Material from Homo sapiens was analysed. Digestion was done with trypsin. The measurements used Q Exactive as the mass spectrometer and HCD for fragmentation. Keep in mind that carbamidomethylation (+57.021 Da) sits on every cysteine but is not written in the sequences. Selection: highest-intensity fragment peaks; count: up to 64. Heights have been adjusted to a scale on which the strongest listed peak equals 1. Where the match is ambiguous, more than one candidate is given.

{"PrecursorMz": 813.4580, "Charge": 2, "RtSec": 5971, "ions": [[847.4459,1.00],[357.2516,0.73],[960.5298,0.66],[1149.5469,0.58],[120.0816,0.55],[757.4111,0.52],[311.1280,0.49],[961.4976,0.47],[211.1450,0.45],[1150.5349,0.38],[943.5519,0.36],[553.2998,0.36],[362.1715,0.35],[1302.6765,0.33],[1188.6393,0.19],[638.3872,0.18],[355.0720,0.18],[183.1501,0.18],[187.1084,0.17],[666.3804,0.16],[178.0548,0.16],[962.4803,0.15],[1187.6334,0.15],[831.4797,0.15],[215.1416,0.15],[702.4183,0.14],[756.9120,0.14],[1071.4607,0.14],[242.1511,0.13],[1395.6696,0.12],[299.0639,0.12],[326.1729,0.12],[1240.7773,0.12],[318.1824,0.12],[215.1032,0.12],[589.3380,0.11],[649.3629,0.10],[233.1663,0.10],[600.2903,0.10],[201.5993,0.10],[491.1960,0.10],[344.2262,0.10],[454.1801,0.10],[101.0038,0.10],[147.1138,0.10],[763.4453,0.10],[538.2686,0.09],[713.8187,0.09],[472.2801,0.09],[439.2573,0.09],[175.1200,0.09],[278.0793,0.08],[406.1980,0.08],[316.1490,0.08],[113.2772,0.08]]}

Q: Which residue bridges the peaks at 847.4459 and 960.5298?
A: Gap: 113.0839 | Match: leucine or isoleucine (L/I) | Residue mass: 113.0841

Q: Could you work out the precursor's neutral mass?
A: Multiplying (m/z − 1.00728) by 2 gives a neutral mass of 1624.901 Da.

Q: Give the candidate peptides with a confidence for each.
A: LPLDNILPFMDPLK
Certainty: confident, 99%

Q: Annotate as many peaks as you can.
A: 147.1138 is y1; 357.2516 is y3; 472.2801 is y4; 847.4459 is y7; 960.5298 is y8; 1302.6765 is y11; 756.9120 is y13²⁺; 211.1450 is b2; 439.2573 is b4; 553.2998 is b5; 666.3804 is b6; 649.3629 is b6-NH3; 183.1501 is a2; 638.3872 is a6; 326.1729 is PLD internal; 491.1960 is PFMD internal; 120.0816 is imm F

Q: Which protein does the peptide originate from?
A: Secretoglobin family 3A member 2 (SCGB3A2, Q96PL1), residues 37 to 50.

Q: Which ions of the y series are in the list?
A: y1, y3, y4, y7, y8, y11 and y13.

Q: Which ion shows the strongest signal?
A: m/z 847.4459 corresponds to y7, i.e. the last 7 residues (PFMDPLK), charge 1+.